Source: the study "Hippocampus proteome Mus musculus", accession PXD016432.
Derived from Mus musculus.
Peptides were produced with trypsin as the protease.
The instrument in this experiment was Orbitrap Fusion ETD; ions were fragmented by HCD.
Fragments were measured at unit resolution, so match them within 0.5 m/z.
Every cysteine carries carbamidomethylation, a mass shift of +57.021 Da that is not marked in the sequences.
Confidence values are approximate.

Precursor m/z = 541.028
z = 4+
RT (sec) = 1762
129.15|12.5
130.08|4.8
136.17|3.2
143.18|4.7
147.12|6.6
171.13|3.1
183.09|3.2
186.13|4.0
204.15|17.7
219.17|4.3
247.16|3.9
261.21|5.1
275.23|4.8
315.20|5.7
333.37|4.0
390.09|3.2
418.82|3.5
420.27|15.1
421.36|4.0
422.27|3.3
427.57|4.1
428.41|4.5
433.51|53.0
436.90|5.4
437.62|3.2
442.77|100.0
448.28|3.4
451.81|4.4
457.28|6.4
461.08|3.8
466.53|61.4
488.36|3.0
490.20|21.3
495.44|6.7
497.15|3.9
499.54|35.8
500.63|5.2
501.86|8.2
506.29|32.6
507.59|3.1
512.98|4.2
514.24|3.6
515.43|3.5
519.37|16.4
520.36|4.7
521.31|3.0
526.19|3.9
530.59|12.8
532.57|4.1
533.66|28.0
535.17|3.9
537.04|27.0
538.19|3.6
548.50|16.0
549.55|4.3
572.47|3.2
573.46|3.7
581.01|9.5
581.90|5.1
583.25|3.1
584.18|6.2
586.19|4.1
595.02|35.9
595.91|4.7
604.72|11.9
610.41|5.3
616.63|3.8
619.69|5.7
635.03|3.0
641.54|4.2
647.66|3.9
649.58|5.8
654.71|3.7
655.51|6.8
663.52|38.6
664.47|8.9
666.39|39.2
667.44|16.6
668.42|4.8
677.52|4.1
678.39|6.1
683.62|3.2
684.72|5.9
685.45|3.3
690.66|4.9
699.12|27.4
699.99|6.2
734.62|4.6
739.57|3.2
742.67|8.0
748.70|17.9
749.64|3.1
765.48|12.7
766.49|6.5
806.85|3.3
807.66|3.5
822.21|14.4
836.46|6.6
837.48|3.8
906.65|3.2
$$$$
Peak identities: 147.12 y1, 204.15 y2, 420.27 y4, 519.37 y5, 666.39 y6, 765.48 y7, 678.39 b5, 595.02 b10++, 699.12 b12++, 466.53 b12+++, 748.70 b13++, 499.54 b13+++, 822.21 b14++, 548.50 b14+++, 129.15 y1-H2O, 442.77 y12+++ or b11+++, 663.52 b11++ or y12++, 421.36 y4 isotope, 520.36 y5 isotope, 667.44 y6 isotope, 766.49 y7 isotope
Candidate: [+43.0058]-DRPHEGTRPVHAVFVSEGK
Assignment confidence: 35%